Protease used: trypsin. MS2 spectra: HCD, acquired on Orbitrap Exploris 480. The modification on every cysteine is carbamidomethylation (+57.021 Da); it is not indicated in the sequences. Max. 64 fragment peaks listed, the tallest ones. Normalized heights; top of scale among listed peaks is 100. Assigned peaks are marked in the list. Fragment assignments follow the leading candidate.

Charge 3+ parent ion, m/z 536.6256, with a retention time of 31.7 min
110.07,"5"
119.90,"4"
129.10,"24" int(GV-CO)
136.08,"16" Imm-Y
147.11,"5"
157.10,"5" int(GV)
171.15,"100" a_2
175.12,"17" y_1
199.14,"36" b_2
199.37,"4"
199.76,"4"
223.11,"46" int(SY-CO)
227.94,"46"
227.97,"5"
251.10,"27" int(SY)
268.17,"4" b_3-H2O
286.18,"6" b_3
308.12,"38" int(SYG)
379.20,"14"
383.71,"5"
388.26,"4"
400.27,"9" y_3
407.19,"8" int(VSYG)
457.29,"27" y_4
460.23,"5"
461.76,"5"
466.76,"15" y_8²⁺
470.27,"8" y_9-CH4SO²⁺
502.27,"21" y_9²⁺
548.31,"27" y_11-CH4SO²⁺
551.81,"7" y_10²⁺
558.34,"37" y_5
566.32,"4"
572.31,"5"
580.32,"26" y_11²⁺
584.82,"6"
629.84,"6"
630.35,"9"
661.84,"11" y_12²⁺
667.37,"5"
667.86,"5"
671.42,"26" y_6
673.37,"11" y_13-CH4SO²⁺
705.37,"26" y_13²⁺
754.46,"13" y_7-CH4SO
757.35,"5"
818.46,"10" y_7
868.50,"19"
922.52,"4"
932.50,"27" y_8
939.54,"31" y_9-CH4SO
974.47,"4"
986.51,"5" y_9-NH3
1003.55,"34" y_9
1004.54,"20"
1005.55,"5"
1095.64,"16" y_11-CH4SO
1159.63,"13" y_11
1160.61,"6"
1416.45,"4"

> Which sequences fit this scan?
VVSYGVANM(ox)LTGPKR (99%)

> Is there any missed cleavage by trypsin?
missed=1; after K14.

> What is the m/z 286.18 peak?
The peak at m/z 286.18 is assigned to b_3, which represents the first 3 residues (VVS), charge 1+.

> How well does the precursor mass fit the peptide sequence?
The expected m/z is 536.6240, making the error +3.0 ppm.